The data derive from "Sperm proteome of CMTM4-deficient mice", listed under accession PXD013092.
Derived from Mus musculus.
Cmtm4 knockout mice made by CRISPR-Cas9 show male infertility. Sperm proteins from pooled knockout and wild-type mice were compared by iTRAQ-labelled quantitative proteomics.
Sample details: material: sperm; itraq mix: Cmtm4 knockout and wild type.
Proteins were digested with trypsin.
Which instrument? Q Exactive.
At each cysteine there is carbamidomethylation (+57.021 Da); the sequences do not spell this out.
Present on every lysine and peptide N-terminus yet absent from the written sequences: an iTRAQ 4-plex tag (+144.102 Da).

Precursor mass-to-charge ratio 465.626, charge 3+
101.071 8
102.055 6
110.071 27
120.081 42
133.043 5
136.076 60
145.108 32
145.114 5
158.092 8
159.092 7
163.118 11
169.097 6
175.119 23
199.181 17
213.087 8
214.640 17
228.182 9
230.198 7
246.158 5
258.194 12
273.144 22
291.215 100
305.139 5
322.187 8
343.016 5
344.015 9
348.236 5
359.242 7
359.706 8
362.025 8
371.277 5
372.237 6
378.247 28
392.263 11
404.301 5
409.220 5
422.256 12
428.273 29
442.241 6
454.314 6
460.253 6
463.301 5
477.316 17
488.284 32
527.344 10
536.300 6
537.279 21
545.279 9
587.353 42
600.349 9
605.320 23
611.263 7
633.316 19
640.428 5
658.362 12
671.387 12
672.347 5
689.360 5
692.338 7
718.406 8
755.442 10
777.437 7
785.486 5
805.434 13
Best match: LTEVPALVHK
Certainty: very strong, 99%
Modifications: only the fixed ones
Chemical formula: C59[13C]6H111N15[15N]2O16
Calculated mass: 1393.8537 Da
Intensity explained: 37%
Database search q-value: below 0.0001
Protein: Pregnancy zone protein (Pzp, Q61838)
Fragment matches:
m/z 291.215: y1
m/z 428.273: y2
m/z 214.640: y2^2
m/z 527.344: y3
m/z 640.428: y4
m/z 258.194: b1
m/z 359.242: b2
m/z 488.284: b3
m/z 587.353: b4
m/z 755.442: b6
m/z 230.198: a1
m/z 102.055: immonium E
m/z 110.071: immonium H
m/z 145.108: whole tag